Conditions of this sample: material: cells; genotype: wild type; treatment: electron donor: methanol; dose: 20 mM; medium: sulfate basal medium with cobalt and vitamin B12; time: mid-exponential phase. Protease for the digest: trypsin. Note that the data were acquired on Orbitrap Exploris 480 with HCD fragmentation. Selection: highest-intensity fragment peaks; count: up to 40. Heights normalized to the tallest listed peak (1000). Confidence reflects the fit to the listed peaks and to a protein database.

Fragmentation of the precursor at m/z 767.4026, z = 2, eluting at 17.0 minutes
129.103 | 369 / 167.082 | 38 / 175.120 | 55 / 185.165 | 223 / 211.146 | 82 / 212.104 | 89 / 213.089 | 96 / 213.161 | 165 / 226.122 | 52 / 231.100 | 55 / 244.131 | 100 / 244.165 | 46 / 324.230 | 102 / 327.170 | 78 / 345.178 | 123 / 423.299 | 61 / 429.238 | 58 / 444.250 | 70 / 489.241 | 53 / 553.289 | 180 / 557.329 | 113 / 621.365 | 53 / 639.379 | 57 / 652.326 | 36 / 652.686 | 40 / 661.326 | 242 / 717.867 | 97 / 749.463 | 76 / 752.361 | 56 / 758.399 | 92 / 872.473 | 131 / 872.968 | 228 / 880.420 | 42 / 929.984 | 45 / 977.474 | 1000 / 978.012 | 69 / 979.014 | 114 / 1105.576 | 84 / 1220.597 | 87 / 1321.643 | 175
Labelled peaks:
175.120  y1
185.165  a2
213.089  internal-TE-H2O
213.161  b2
226.122  internal-PQ
231.100  internal-TE
244.131  internal-DK
327.170  internal-TDK-H2O
345.178  internal-TDK
429.238  b4
489.241  y8²⁺
553.289  y9²⁺
557.329  b5
652.326  y11-H2O²⁺
661.326  y11²⁺
717.867  y12²⁺
752.361  y6
758.399  precursor-H2O²⁺
880.420  y7
977.474  y8
1105.576  y9
1220.597  y10
1321.643  y11
Peptide call: VITDKPQFTEAER
Confidence: high
Also possible: none close
Modifications: none; Formula: C67H108N18O23; Bonds covered: 8 of 12; Source protein: 5-oxoprolinase (C3Y92_12945, A0A4P6HN79); Order taken from the database: F8-E12